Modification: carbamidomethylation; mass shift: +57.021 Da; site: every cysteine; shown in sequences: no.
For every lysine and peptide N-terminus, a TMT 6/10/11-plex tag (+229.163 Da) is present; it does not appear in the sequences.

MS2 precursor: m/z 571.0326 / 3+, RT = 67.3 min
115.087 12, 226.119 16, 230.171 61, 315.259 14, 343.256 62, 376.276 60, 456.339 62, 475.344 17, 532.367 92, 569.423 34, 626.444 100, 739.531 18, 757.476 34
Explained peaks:
  376.28 y1 +K
  475.34 y2 +V
  532.37 y3 +G
  757.48 y5 +PQ
  343.26 b1 +L
  456.34 b2 +I
  569.42 b3 +L
  626.44 b4 +G
  739.53 b5 +I
  315.26 a1
  226.12 internal-PQ
  230.17 tag ion
Interpretation: LILGITNPQGVK
Chance of being right: 99%
Modifications: only the fixed ones; Formula: C73[13C]8H141N17[15N]2O20; Error: -2.9 ppm; Share of listed intensity explained: 98%; From protein: phosphoenolpyruvate carboxykinase (GTP) (pck2, Q6P3H6); Position in protein: 276-287; Organism: Danio rerio; Peptide ends: one end was not made by the enzyme

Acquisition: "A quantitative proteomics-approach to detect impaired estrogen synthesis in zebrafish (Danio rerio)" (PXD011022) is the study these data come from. Organism of origin: Danio rerio. Experimental condition: material: liver; time: 21 days exposure. Digestion was done with trypsin. The spectra were recorded on Q Exactive.